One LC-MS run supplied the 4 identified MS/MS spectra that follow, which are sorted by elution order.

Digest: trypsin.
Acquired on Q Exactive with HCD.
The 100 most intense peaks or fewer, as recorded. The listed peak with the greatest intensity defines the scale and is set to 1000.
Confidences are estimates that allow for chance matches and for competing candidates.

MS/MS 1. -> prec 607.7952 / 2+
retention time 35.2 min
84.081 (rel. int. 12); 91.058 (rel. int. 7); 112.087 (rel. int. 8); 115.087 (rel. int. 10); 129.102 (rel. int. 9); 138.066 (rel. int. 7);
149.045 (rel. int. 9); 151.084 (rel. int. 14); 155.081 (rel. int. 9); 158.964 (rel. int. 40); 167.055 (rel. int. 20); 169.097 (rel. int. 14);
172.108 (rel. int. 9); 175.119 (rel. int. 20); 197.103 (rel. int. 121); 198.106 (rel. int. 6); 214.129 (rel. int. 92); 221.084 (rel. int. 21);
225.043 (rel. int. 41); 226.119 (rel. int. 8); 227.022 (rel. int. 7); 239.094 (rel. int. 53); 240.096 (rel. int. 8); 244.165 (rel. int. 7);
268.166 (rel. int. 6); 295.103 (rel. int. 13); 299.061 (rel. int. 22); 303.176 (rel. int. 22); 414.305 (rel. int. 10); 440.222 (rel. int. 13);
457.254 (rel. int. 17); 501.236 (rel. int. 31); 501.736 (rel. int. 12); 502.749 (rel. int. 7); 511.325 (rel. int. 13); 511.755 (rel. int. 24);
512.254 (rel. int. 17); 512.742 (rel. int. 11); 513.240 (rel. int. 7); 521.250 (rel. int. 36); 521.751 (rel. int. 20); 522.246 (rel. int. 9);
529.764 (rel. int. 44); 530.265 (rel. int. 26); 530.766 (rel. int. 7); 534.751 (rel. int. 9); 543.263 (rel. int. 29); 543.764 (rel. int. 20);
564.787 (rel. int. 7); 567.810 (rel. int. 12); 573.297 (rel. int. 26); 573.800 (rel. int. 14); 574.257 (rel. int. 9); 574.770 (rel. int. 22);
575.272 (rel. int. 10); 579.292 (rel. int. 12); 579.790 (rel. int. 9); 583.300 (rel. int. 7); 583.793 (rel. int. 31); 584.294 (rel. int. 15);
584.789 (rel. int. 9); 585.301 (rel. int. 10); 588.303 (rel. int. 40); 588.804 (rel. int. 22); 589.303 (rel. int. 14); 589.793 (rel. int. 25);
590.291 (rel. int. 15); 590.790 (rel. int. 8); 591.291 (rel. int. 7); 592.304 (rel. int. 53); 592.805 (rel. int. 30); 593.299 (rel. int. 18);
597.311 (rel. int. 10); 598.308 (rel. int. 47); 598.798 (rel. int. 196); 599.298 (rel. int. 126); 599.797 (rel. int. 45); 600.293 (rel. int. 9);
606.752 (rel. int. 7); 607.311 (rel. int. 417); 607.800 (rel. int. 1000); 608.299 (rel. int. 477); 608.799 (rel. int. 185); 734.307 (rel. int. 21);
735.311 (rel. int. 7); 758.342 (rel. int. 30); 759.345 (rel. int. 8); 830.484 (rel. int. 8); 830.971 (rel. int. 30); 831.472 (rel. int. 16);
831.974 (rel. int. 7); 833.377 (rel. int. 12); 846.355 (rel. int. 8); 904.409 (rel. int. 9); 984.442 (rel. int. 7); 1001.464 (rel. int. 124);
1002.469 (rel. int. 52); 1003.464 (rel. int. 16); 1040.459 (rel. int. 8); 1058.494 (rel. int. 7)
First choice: GRPAVC[+45.9877]QPQGR
Confidence: 90%
Other possibilities: none
Fragment matches:
* 112.087 = imm(R-NH3)
* 169.097 = internal PA
* 175.119 = y1
* 197.103 = b2-NH3
* 198.106 = b2-NH3 iso1
* 214.129 = b2
* 226.119 = internal QP
* 268.166 = internal PAV
* 440.222 = y4-NH3
* 457.254 = y4
* 501.236 = y9++
* 501.736 = y9++ iso1
* 579.292 = y10++
* 579.790 = y10++ iso1
* 598.798 = precursor-H2O++
* 599.298 = precursor-H2O++ iso1
* 599.797 = precursor-H2O++ iso2
* 600.293 = precursor-H2O++ iso3
* 607.800 = precursor++
* 608.299 = precursor++ iso1
* 608.799 = precursor++ iso2
* 734.307 = y6
* 735.311 = y6 iso1
* 758.342 = b7
* 759.345 = b7 iso1
* 833.377 = y7
* 904.409 = y8
* 984.442 = y9-NH3
* 1001.464 = y9
* 1002.469 = y9 iso1
* 1003.464 = y9 iso2

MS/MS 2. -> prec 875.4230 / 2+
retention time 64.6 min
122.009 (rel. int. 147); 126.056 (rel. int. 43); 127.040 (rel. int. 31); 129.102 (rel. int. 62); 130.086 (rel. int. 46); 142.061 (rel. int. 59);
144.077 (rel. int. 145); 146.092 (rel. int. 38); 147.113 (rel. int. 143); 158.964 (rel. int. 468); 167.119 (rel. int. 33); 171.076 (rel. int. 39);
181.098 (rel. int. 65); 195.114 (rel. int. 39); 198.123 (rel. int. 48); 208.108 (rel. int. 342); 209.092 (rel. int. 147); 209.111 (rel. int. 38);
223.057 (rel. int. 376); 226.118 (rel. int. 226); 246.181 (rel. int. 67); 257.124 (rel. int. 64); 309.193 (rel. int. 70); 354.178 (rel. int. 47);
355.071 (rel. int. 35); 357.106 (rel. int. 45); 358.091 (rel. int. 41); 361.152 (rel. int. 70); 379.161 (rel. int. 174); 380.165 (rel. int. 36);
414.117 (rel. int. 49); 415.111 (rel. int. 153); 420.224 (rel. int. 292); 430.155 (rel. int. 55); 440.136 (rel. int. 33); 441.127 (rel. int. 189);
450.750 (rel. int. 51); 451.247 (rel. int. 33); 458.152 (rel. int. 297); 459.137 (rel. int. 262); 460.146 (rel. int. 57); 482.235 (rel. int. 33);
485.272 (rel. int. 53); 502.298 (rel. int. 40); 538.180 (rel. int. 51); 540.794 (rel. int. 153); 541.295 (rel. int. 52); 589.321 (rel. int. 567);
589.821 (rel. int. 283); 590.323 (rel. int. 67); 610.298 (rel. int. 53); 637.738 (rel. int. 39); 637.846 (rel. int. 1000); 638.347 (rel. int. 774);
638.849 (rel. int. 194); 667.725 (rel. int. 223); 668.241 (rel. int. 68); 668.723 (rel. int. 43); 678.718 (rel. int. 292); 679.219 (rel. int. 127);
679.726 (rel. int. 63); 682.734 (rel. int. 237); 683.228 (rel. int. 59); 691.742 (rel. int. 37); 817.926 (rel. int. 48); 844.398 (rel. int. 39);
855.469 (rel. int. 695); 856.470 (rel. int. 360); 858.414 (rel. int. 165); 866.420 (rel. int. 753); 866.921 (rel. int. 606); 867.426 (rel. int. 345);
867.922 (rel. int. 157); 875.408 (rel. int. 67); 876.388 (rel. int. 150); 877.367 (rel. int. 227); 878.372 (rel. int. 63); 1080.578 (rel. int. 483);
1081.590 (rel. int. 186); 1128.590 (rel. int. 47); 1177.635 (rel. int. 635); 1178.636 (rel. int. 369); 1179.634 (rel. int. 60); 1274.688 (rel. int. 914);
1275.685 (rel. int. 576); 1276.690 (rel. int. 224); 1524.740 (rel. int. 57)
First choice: QPC[+45.9877]TPPPQPQQQQVK
Confidence: 90%
Other possibilities: none
Fragment matches:
* 129.102 = y1-H2O
* 130.086 = y1-NH3
* 147.113 = y1
* 167.119 = internal PP-CO
* 195.114 = internal PP
* 198.123 = a2
* 208.108 = b2-H2O
* 209.092 = b2-NH3
* 209.111 = b2-H2O iso1
* 226.118 = b2
* 246.181 = y2
* 257.124 = internal QQ
* 354.178 = internal QPQ
* 357.106 = b3-H2O
* 358.091 = b3-NH3
* 420.224 = internal PPPQ
* 458.152 = b4-H2O
* 459.137 = b4-NH3
* 482.235 = internal QPQQ
* 485.272 = y4-NH3
* 502.298 = y4
* 540.794 = y9++
* 541.295 = y9++ iso1
* 589.321 = y10++
* 589.821 = y10++ iso1
* 590.323 = y10++ iso2
* 610.298 = internal PQQQQ
* 637.846 = y11++
* 638.347 = y11++ iso1
* 638.849 = y11++ iso2
* 855.469 = y7
* 856.470 = y7 iso1
* 866.420 = precursor-H2O++
* 866.921 = precursor-H2O++ iso1
* 867.426 = precursor-H2O++ iso2
* 867.922 = precursor-H2O++ iso3
* 877.367 = b8-H2O
* 878.372 = b8-H2O iso1
* 1080.578 = y9
* 1081.590 = y9 iso1
* 1177.635 = y10
* 1178.636 = y10 iso1
* 1179.634 = y10 iso2
* 1274.688 = y11
* 1275.685 = y11 iso1
* 1276.690 = y11 iso2
* 1524.740 = y13

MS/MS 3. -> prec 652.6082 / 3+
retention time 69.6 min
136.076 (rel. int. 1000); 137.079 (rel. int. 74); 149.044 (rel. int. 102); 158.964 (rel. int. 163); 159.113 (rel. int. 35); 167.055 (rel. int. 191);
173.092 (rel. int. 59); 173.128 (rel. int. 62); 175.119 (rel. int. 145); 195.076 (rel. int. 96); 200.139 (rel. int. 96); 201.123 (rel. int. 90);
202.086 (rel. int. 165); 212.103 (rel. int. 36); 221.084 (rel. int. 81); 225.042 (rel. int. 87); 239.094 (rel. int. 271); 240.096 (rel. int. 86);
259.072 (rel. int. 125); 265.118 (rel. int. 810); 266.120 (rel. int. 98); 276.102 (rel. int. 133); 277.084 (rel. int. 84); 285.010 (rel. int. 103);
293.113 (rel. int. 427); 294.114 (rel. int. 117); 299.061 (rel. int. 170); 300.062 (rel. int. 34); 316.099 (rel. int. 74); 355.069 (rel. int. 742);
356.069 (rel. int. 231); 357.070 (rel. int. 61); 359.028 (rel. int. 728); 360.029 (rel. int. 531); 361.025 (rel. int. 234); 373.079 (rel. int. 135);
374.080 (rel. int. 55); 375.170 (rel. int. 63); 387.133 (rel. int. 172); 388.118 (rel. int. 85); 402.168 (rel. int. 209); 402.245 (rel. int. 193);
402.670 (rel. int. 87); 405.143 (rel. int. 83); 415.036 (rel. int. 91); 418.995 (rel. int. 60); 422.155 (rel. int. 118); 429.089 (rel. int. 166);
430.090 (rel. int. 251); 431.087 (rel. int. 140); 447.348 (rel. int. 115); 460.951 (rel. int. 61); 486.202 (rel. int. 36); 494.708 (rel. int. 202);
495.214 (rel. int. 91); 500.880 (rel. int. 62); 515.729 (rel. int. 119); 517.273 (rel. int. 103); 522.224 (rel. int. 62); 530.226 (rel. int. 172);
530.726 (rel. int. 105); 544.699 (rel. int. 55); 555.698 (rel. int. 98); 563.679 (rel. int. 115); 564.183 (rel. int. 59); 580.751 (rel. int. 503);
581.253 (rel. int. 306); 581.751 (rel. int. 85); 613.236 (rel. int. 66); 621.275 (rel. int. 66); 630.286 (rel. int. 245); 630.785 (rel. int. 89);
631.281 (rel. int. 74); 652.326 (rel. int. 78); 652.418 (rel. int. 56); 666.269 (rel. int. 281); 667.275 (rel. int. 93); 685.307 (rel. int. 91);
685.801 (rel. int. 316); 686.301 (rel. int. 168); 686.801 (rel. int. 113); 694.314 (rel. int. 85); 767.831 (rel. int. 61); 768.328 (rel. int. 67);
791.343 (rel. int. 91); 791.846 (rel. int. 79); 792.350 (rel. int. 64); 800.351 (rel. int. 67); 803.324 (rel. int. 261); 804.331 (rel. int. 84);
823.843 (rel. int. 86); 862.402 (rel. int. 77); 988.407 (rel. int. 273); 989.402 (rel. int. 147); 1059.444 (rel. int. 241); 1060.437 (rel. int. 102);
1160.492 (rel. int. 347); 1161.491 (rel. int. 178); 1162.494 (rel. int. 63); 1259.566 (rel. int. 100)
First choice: YEEM[+15.9949]QVTAGQHC[+45.9877]DNLR
Confidence: 90%
Other possibilities: none
Fragment matches:
* 136.076 = imm(Y)
* 137.079 = imm(Y) iso1
* 173.092 = internal TA
* 173.128 = internal VT-CO
* 175.119 = y1
* 201.123 = internal VT
* 259.072 = internal EM[+15.9949]-H2O
* 265.118 = a2
* 266.120 = a2 iso1
* 276.102 = internal M[+15.9949]Q
* 277.084 = internal EM[+15.9949]
* 293.113 = b2
* 294.114 = b2 iso1
* 375.170 = internal M[+15.9949]QV
* 387.133 = internal EM[+15.9949]Q-H2O
* 402.168 = y6++
* 402.245 = y3
* 402.670 = y6++ iso1
* 405.143 = internal EM[+15.9949]Q
* 422.155 = b3
* 494.708 = y8++
* 495.214 = y8++ iso1
* 517.273 = y4
* 530.226 = y9++
* 530.726 = y9++ iso1
* 580.751 = y10++
* 581.253 = y10++ iso1
* 581.751 = y10++ iso2
* 621.275 = y11-H2O++
* 630.286 = y11++
* 630.785 = y11++ iso1
* 631.281 = y11++ iso2
* 666.269 = y5
* 667.275 = y5 iso1
* 685.307 = y12-H2O++
* 685.801 = y12-NH3++
* 686.301 = y12-NH3++ iso1
* 686.801 = y12-NH3++ iso2
* 694.314 = y12++
* 767.831 = y13++
* 768.328 = y13++ iso1
* 803.324 = y6
* 804.331 = y6 iso1
* 823.843 = y14-NH3++
* 988.407 = y8
* 989.402 = y8 iso1
* 1059.444 = y9
* 1160.492 = y10
* 1161.491 = y10 iso1
* 1162.494 = y10 iso2
* 1259.566 = y11

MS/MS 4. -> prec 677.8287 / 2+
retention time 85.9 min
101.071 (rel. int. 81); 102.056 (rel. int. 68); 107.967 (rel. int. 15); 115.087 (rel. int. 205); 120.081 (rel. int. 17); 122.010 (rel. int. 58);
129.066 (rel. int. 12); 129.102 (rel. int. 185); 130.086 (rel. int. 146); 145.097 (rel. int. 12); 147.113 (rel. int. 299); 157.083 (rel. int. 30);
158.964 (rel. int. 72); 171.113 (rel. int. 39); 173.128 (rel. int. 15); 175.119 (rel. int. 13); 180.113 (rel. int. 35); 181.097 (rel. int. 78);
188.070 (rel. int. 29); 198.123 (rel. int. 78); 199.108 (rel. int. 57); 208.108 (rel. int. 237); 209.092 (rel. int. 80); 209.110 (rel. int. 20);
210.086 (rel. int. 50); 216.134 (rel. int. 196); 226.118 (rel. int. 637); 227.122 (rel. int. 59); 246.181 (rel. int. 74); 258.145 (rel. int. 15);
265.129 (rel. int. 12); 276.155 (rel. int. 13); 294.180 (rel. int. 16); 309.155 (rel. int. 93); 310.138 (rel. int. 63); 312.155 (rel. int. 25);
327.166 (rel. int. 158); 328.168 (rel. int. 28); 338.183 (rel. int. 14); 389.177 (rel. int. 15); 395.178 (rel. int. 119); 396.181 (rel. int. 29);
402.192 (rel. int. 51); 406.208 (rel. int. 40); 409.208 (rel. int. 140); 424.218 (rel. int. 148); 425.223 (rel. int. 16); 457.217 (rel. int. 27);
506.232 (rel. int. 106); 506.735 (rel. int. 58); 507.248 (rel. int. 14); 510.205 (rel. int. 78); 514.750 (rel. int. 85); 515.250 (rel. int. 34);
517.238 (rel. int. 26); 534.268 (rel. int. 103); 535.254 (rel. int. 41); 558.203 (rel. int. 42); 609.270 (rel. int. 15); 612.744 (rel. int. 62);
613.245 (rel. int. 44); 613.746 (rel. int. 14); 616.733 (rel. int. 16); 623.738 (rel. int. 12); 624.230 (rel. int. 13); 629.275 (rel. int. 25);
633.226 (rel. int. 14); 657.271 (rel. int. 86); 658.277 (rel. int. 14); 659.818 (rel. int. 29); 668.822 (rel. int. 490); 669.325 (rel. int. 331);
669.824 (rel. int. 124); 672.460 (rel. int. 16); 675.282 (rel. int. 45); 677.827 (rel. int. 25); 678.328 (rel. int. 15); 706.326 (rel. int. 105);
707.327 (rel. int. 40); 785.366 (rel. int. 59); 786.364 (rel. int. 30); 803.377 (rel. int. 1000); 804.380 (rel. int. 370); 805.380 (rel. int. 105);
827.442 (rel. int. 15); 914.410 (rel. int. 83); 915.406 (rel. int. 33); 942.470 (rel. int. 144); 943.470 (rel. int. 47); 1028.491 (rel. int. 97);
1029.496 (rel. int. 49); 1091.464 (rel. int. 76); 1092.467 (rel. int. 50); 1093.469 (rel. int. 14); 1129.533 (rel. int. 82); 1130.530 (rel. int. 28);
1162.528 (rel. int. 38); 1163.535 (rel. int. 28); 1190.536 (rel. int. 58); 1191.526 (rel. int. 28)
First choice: QPTPQPPVDC[+45.9877]VK
Confidence: 90%
Other possibilities: none
Fragment matches:
* 101.071 = a1
* 129.102 = y1-H2O
* 130.086 = y1-NH3
* 147.113 = y1
* 171.113 = internal PT-CO
* 181.097 = internal PT-H2O
* 198.123 = a2
* 199.108 = internal PT
* 208.108 = b2-H2O
* 209.092 = b2-NH3
* 209.110 = b2-H2O iso1
* 226.118 = b2
* 227.122 = b2 iso1
* 246.181 = y2
* 294.180 = internal PPV
* 309.155 = b3-H2O
* 310.138 = b3-NH3
* 312.155 = internal PVD
* 327.166 = b3
* 328.168 = b3 iso1
* 395.178 = y3
* 396.181 = y3 iso1
* 402.192 = y7++
* 406.208 = b4-H2O
* 409.208 = internal PPVD
* 424.218 = b4
* 425.223 = b4 iso1
* 457.217 = y8-H2O++
* 506.232 = y9-NH3++
* 506.735 = y9-NH3++ iso1
* 510.205 = y4
* 514.750 = y9++
* 515.250 = y9++ iso1
* 534.268 = b5-H2O
* 535.254 = b5-NH3
* 558.203 = internal PPVDC[+45.9877]
* 609.270 = y5
* 657.271 = internal PPVDC[+45.9877]V
* 658.277 = internal PPVDC[+45.9877]V iso1
* 668.822 = precursor-H2O++
* 669.325 = precursor-H2O++ iso1
* 669.824 = precursor-H2O++ iso2
* 677.827 = precursor++
* 678.328 = precursor++ iso1
* 706.326 = y6
* 707.327 = y6 iso1
* 785.366 = y7-H2O
* 786.364 = y7-H2O iso1
* 803.377 = y7
* 804.380 = y7 iso1
* 805.380 = y7 iso2
* 827.442 = b8-H2O
* 914.410 = y8-NH3
* 915.406 = y8-NH3 iso1
* 942.470 = b9-H2O
* 943.470 = b9-H2O iso1
* 1028.491 = y9
* 1029.496 = y9 iso1
* 1091.464 = b10-H2O
* 1092.467 = b10-H2O iso1
* 1093.469 = b10-H2O iso2
* 1129.533 = y10
* 1130.530 = y10 iso1
* 1190.536 = b11-H2O